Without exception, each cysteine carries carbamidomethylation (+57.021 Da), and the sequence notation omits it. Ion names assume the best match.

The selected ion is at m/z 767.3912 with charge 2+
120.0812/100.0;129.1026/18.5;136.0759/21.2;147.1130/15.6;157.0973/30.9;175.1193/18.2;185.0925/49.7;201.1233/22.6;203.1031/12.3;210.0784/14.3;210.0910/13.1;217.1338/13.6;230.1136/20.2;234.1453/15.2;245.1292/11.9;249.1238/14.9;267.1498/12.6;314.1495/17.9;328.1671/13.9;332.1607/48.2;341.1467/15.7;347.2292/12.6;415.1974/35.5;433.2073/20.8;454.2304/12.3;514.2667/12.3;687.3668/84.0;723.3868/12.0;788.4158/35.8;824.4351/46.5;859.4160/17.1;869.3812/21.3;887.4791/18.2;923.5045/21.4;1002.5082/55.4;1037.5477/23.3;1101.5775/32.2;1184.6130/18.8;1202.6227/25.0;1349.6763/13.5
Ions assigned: 120.0812 is immonium F | 129.1026 is y1-H2O | 147.1130 is y1 | 157.0973 is a2 | 185.0925 is b2 | 201.1233 is int TV | 217.1338 is int PF-CO | 234.1453 is y2 | 245.1292 is int PF | 249.1238 is int FT | 314.1495 is b3-H2O | 332.1607 is b3 | 341.1467 is int PGAD | 347.2292 is y3 | 415.1974 is b4-H2O | 433.2073 is b4 | 454.2304 is int PGADL | 514.2667 is b5-H2O | 687.3668 is y7 | 788.4158 is y8 | 887.4791 is y9 | 1002.5082 is y10 | 1101.5775 is y11 | 1184.6130 is y12-H2O | 1202.6227 is y12
Possible identities:
  SPFTVDVTPGADLSK (prob. 0.99)
Modifications: none | Molecular formula: C68H108N16O24 | Calculated mass: 1532.7722 Da | Matched intensity: 72% | Cleavages seen: 10 of 14 | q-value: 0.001

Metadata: Enzyme: trypsin. Tandem mass spectra were obtained on Q Exactive HF.